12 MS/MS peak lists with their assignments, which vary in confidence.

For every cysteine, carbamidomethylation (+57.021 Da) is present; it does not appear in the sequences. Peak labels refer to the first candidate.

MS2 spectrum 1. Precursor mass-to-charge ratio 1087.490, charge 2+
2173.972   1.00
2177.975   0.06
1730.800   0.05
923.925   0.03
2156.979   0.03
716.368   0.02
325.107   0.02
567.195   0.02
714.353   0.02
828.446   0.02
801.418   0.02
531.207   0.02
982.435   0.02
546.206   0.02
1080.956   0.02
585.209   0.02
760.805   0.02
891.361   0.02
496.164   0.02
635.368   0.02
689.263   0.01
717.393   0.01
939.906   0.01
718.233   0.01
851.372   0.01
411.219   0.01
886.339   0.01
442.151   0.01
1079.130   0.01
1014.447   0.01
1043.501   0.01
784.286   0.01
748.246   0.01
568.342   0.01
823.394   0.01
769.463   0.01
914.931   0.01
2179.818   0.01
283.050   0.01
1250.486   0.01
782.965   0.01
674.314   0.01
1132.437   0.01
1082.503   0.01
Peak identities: 714.353 is y6, 1730.800 is y16, 531.207 is b5, 689.263 is b7, 1014.447 is b19(2+), 585.209 is b6-NH3, 2173.972 is prec
Peptide candidates:
1. NVDDSASEESNQALHVAMEK	0.90
PTMs: none
Monoisotopic mass: 2172.9593 Da
Intensity explained: 66%
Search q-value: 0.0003
Precursor neutral mass: 2172.965 Da

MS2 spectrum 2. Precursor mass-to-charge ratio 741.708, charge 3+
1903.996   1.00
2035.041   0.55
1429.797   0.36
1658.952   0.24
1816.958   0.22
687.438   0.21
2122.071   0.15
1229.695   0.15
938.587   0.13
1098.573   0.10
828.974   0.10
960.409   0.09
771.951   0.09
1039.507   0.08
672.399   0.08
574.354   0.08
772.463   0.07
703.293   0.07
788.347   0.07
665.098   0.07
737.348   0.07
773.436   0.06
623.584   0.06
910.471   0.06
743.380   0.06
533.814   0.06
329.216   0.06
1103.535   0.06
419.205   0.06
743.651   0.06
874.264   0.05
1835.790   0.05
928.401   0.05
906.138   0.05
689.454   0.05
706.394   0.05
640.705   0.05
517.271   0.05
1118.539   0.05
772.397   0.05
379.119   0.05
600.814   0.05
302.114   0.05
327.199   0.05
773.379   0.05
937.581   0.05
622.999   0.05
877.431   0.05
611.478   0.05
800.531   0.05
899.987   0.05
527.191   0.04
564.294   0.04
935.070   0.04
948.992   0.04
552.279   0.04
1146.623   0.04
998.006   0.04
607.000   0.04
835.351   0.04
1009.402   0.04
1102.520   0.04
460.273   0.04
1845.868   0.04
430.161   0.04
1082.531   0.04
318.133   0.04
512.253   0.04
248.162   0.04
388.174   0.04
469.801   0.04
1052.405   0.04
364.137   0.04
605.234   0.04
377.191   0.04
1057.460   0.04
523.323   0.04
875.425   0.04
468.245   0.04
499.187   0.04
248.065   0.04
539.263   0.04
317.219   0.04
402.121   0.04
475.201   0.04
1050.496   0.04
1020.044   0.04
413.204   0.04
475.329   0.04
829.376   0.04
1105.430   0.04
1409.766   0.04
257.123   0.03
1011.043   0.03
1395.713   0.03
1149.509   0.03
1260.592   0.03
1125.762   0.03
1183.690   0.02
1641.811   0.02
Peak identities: 248.162 is y2, 687.438 is y6, 800.531 is y7, 937.581 is y8, 533.814 is y9(2+), 1229.695 is y10, 1429.797 is y12, 771.951 is y13(2+), 828.974 is y14(2+), 1816.958 is y15, 1903.996 is y16, 2035.041 is y17, 2122.071 is y18, 706.394 is y12-H2O(2+), 899.987 is y15-H2O(2+), 302.114 is b3-H2O, 703.293 is b12-H2O(2+), 1845.868 is b16-NH3, 475.201 is internal SCNL
Peptide candidates:
1. TSMSCNLSLYEHLVNLLTK	0.99
PTMs: only the fixed ones
Monoisotopic mass: 2222.1075 Da
Intensity explained: 45%
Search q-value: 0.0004
Precursor neutral mass: 2222.102 Da

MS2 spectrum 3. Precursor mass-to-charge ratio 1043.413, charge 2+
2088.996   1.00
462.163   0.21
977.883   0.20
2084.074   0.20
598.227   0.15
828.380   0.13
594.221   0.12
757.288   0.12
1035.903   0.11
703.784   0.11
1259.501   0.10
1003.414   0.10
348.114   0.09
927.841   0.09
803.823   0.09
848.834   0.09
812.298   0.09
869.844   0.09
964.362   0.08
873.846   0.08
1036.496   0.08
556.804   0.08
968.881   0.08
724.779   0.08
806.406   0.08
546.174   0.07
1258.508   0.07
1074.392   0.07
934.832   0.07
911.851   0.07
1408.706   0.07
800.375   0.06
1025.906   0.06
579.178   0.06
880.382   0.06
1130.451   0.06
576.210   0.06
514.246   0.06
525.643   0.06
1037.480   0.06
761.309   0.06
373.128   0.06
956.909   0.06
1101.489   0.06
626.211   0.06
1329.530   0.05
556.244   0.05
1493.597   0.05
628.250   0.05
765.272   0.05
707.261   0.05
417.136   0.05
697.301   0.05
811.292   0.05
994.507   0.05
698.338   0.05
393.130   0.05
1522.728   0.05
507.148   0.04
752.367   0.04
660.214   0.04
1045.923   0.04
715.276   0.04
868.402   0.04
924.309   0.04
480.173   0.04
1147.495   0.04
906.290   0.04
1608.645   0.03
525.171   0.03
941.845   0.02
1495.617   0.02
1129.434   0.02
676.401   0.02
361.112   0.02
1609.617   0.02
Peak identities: 480.173 is y4, 594.221 is y5, 757.288 is y6, 828.380 is b8, 1258.508 is b12, 1329.530 is b13, 803.823 is b15(2+), 462.163 is y4-H2O, 576.210 is y5-H2O, 811.292 is y7-NH3, 934.832 is y17-NH3(2+), 968.881 is b18-NH3(2+), 800.375 is a8, 1259.501 is b12+i
Peptide candidates:
1. LSSSHQGMGDEEAYNMDTN	0.90
PTMs: none
Monoisotopic mass: 2084.8051 Da
Intensity explained: 20%
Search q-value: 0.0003
Precursor neutral mass: 2084.811 Da

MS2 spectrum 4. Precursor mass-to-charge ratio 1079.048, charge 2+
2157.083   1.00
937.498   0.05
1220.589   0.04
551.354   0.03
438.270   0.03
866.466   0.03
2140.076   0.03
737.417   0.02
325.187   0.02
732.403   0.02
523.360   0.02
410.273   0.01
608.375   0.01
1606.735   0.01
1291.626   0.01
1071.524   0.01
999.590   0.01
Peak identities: 732.403 is y7, 1220.589 is y11, 1291.626 is y12, 1606.735 is y15, 325.187 is b4, 438.270 is b5, 551.354 is b6, 608.375 is b7, 737.417 is b8, 866.466 is b9, 937.498 is b10, 410.273 is a5, 523.360 is a6, 2157.083 is prec
Peptide candidates:
1. PGGLLLGEEAPDFEANTTIGR	0.90
PTMs: none
Monoisotopic mass: 2156.0750 Da
Intensity explained: 96%
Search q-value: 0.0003
Precursor neutral mass: 2156.081 Da

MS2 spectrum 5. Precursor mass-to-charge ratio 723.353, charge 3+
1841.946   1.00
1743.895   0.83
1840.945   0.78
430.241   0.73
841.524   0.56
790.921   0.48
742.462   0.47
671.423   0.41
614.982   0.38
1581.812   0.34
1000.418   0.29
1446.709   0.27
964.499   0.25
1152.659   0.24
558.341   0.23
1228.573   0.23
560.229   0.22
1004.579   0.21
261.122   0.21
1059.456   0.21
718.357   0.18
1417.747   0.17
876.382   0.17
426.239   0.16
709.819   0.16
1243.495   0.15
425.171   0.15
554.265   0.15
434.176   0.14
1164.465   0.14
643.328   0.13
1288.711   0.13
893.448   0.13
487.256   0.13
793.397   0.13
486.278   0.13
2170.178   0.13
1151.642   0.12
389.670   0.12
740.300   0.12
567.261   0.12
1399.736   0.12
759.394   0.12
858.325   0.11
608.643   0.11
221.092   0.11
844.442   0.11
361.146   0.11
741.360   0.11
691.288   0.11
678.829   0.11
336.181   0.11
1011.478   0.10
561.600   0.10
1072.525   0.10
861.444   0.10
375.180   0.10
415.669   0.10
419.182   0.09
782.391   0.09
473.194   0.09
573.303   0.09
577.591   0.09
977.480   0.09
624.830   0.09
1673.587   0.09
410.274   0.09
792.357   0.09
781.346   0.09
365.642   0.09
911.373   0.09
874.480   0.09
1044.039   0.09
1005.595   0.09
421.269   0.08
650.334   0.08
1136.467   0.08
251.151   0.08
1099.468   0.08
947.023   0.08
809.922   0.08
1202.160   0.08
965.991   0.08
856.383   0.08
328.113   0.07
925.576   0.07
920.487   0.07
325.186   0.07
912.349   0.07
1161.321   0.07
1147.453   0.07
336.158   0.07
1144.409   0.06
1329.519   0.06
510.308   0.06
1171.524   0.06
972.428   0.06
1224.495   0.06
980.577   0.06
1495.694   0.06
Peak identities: 430.241 is y3, 558.341 is y4, 671.423 is y5, 742.462 is y6, 841.524 is y7, 421.269 is y7(2+), 1004.579 is y8, 1151.642 is y9, 1288.711 is y10, 1417.747 is y11, 790.921 is y12(2+), 1743.895 is y13, 1840.945 is y14, 964.499 is y15(2+), 643.328 is y15(3+), 328.113 is b3, 425.171 is b4, 1164.465 is b9, 1011.478 is b16(2+), 1399.736 is y11-H2O, 782.391 is y12-NH3(2+), 1147.453 is b9-NH3, 740.300 is b12-H2O(2+), 1136.467 is a9, 410.274 is internal ALKP, 1841.946 is y14+i
Peptide candidates:
1. [Gln->pyro-Glu]-QESPYYEHFYVALKPWK	0.99
PTMs: cyclisation to pyroglutamate on the N-terminus
Monoisotopic mass: 2167.0415 Da
Intensity explained: 46%
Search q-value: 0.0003
Precursor neutral mass: 2167.037 Da

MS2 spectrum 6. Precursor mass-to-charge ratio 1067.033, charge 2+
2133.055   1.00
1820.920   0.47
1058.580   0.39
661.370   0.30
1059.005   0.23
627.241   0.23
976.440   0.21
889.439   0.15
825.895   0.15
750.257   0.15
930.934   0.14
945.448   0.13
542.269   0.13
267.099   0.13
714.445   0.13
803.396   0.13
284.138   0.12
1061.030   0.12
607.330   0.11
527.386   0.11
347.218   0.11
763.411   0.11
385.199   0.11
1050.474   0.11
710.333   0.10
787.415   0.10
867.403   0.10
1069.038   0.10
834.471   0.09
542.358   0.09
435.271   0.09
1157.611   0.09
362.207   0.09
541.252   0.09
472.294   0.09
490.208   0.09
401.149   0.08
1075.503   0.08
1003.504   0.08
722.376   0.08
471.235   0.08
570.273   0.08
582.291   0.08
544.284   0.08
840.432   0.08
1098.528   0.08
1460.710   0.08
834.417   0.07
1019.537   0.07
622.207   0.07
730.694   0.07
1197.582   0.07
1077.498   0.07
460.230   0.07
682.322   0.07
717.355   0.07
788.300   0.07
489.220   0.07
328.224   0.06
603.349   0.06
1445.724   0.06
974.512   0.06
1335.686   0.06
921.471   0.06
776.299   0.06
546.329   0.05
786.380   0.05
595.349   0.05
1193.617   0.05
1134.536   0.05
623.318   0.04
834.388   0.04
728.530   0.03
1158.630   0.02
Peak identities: 435.271 is y3, 661.370 is y5, 1058.580 is y9, 1157.611 is y10, 1445.724 is y12, 976.440 is b9, 1075.503 is b10, 2133.055 is prec
Peptide candidates:
1. LGGMETVCQVPQATPEFLR	0.90
PTMs: only the fixed ones
Monoisotopic mass: 2132.0394 Da
Intensity explained: 26%
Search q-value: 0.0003
Precursor neutral mass: 2132.051 Da

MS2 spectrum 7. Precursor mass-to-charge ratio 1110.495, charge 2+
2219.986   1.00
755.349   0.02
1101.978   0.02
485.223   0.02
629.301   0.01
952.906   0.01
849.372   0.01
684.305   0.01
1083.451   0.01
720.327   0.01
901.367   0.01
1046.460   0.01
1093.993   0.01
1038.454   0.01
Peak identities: 755.349 is y7, 720.327 is b7, 849.372 is b8, 1101.978 is prec-NH3(2+), 2219.986 is prec
Peptide candidates:
1. TKSCSGVEFSTSGHAYTDTGK	0.60
Precursor neutral mass: 2218.975 Da

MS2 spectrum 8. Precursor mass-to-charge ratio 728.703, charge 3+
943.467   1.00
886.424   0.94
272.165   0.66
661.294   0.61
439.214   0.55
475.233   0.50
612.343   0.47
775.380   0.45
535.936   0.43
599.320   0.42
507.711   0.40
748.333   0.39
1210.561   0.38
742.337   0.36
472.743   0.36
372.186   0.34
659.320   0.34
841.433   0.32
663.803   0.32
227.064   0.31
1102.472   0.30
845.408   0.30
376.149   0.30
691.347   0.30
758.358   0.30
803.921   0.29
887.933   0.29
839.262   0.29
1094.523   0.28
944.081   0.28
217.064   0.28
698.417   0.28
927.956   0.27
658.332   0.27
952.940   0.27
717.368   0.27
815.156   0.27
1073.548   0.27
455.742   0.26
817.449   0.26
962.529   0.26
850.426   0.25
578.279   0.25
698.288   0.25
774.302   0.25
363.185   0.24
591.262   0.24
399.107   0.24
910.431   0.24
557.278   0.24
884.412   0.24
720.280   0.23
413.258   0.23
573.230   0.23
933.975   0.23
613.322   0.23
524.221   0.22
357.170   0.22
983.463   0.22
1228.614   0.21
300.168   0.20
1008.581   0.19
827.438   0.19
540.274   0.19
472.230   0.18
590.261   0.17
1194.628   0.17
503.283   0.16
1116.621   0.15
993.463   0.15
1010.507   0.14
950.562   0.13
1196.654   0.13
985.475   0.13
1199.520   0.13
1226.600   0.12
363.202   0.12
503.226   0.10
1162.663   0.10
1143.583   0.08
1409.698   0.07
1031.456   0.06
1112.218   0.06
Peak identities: 363.185 is y3, 613.322 is y5, 943.467 is y8, 472.230 is y8(2+), 1226.600 is y11, 886.424 is y16(2+), 300.168 is b2, 413.258 is b3, 1073.548 is b9, 1094.523 is y10-NH3, 933.975 is y17-H2O(2+), 1010.507 is b18-H2O(2+)
Peptide candidates:
1. LWIASMKQDPAVCALHTDK	0.90
PTMs: only the fixed ones
Monoisotopic mass: 2183.0867 Da
Intensity explained: 18%
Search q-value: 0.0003
Precursor neutral mass: 2183.087 Da

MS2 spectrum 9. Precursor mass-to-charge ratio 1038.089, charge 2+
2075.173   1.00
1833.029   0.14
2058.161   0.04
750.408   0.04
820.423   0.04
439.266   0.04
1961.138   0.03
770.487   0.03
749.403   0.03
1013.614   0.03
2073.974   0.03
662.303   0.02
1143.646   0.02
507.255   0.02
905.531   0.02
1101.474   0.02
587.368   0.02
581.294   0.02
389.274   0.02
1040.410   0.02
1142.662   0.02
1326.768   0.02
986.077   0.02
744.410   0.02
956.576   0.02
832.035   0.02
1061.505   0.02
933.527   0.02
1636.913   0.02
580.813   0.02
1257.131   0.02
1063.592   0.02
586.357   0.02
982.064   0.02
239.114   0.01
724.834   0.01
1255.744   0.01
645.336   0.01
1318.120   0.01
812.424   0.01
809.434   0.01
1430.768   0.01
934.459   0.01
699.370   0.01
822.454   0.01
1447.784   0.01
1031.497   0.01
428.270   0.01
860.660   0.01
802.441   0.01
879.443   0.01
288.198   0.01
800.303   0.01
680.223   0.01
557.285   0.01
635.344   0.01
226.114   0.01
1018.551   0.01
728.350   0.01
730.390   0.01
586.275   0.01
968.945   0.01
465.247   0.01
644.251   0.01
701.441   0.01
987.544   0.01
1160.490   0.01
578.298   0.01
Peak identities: 288.198 is y2, 586.357 is y6, 770.487 is y8, 956.576 is y10, 1013.614 is y11, 1142.662 is y12, 1255.744 is y13, 1326.768 is y14, 1636.913 is y16, 1833.029 is y18, 1961.138 is y19, 439.266 is b4, 749.403 is b6, 820.423 is b7, 933.527 is b8, 809.434 is b16(2+), 226.114 is b2-NH3, 905.531 is a8, 2075.173 is prec, 578.298 is internal PVFYA
Peptide candidates:
1. NKPVFYALEGSVAIAGAVIR	0.99
PTMs: none
Monoisotopic mass: 2074.1575 Da
Intensity explained: 67%
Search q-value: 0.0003
Precursor neutral mass: 2074.163 Da

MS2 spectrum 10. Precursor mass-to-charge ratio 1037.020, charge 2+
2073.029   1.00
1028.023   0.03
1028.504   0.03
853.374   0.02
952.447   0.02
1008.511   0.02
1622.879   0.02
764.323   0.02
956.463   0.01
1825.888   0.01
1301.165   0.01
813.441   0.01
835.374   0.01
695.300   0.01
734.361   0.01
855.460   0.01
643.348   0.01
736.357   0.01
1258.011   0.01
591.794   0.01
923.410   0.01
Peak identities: 1008.511 is y9, 1622.879 is y15, 855.460 is y16(2+), 695.300 is b6, 853.374 is b8, 952.447 is b9, 764.323 is b7-H2O, 835.374 is b8-H2O, 1028.023 is prec-H2O(2+), 1028.504 is prec-NH3(2+)
Peptide candidates:
1. EFSSPFSAVISTSEKDTIK	0.90
PTMs: none
Monoisotopic mass: 2072.0314 Da
Intensity explained: 14%
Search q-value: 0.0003
Precursor neutral mass: 2072.025 Da

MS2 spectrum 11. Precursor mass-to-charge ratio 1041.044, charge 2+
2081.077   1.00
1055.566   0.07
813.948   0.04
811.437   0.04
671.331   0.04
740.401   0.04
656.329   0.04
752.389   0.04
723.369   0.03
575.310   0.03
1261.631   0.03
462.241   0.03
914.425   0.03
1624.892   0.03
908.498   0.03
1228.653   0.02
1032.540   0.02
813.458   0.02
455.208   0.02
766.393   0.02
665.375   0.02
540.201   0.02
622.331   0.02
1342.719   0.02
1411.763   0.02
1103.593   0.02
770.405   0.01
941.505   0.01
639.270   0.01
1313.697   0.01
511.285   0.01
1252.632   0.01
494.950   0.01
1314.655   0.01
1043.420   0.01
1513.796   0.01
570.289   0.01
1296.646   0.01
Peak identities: 740.401 is y6, 811.437 is y7, 1055.566 is y9, 1624.892 is y14, 941.505 is y16(2+), 570.289 is b5, 671.331 is b6, 770.405 is b7, 723.369 is y6-NH3, 752.389 is b7-H2O, 1252.632 is b11-H2O, 1032.540 is prec-NH3(2+), 2081.077 is prec
Peptide candidates:
1. AQQEITVQQLMAHLDSIR	0.90
PTMs: none
Monoisotopic mass: 2080.0735 Da
Intensity explained: 73%
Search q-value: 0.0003
Precursor neutral mass: 2080.073 Da

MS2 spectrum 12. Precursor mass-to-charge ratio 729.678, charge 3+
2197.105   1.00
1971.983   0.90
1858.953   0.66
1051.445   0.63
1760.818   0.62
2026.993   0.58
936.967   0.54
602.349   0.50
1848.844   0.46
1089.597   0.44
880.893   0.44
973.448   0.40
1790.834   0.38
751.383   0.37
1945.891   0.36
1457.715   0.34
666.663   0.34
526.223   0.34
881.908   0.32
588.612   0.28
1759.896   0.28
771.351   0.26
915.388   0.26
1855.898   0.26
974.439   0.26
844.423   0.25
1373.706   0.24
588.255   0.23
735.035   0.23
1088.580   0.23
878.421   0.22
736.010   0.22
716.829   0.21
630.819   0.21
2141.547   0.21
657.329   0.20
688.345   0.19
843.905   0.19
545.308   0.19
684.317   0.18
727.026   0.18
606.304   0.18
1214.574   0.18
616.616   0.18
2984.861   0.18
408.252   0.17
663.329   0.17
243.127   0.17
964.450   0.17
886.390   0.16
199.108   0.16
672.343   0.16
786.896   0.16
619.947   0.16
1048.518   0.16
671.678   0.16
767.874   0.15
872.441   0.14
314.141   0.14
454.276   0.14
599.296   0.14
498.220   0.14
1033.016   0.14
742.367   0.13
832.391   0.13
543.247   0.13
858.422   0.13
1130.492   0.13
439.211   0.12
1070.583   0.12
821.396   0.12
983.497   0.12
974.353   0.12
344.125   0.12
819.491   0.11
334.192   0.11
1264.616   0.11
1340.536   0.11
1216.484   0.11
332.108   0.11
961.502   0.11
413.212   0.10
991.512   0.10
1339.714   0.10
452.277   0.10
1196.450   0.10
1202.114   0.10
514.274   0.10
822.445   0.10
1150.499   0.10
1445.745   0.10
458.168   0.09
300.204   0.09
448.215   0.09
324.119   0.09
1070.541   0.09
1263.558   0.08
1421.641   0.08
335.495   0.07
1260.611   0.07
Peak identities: 448.215 is y4, 1051.445 is y9, 526.223 is y9(2+), 1150.499 is y10, 767.874 is y14(2+), 832.391 is y15(2+), 1760.818 is y16, 880.893 is y16(2+), 616.616 is y17(3+), 964.450 is y18-NH3(2+)
Peptide candidates:
1. ELPSPEDGVLVHGMFMDASR	0.90
PTMs: none
Monoisotopic mass: 2186.0136 Da
Intensity explained: 13%
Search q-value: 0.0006
Precursor neutral mass: 2186.012 Da

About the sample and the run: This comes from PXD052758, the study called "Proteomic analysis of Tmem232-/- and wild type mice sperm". The sample comes from Mus musculus. The peptides result from digestion with trypsin. Mass spectrometer used: timsTOF Pro. The software merged each recognised isotope cluster into one peak at charge 1.